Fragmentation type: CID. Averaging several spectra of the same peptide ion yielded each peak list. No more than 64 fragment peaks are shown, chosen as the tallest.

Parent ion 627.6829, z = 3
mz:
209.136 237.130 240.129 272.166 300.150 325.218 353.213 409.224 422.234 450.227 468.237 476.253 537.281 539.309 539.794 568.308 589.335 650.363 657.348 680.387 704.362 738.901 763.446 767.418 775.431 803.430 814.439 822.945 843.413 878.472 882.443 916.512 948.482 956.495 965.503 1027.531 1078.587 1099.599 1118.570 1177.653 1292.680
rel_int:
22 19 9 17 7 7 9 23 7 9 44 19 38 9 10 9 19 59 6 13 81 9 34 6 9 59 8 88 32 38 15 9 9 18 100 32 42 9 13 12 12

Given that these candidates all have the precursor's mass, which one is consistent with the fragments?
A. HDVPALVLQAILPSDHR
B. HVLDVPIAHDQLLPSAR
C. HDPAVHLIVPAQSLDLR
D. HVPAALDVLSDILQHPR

D, peptide HVPAALDVLSDILQHPR. Ion matches (b and y): 0 for A, 3 for B, 0 for C and 20 for D.

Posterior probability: 99%
Interpreted peaks: 272.17 -> y2; 409.22 -> y3; 537.28 -> y4; 650.36 -> y5; 763.45 -> y6; 878.47 -> y7; 965.50 -> y8; 1078.59 -> y9; 539.79 -> y9^2; 1177.65 -> y10; 1292.68 -> y11; 738.90 -> y13^2; 822.95 -> y15^2; 237.13 -> b2; 476.25 -> b5; 589.34 -> b6; 704.36 -> b7; 803.43 -> b8; 916.51 -> b9; 1118.57 -> b11; 948.48 -> y8-NH3; 814.44 -> y15-NH3^2; 209.14 -> a2; 775.43 -> a8; 240.13 -> int. PAA; 300.15 -> int. ALD; 353.21 -> int. PAAL; 468.24 -> int. PAALD